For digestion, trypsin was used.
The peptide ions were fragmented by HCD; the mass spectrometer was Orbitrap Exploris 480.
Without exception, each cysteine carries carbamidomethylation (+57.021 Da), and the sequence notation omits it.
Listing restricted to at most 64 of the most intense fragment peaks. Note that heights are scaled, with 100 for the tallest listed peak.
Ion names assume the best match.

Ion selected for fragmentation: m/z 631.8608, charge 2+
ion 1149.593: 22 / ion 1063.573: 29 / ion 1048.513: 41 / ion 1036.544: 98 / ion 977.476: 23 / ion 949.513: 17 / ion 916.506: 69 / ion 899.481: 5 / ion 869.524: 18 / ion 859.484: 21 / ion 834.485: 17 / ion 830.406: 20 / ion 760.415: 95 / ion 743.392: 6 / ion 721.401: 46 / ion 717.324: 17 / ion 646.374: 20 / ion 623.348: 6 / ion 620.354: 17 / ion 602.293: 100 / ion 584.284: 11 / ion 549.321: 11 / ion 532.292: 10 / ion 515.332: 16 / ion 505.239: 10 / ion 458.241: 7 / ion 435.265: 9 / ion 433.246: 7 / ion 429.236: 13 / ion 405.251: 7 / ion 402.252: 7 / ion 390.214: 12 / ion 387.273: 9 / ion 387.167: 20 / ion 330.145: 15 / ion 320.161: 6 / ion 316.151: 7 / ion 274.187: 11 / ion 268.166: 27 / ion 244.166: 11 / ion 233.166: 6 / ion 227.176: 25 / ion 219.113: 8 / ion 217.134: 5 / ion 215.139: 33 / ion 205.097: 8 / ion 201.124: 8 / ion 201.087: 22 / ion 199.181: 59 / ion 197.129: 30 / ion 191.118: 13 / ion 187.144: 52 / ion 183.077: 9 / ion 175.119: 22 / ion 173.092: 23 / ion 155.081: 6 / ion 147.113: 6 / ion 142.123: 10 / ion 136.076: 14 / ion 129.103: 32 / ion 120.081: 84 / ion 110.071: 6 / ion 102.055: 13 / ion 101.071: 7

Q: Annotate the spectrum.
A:
120.081 → immonium F
175.119 → y1
199.181 → a2
227.176 → b2
316.151 → int LSD
320.161 → int TAF
429.236 → b4
433.246 → int ITAF
532.292 → y5-NH3
549.321 → y5
620.354 → y6
623.348 → precursor-NH3++
721.401 → y7
834.485 → y8
949.513 → y9
1036.544 → y10

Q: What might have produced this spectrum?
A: ILSDITAFGGIR
Confidence: very high, 99%

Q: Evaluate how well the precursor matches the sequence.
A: The calculated m/z equals 631.8588; accordingly, the error equals +3.2 ppm.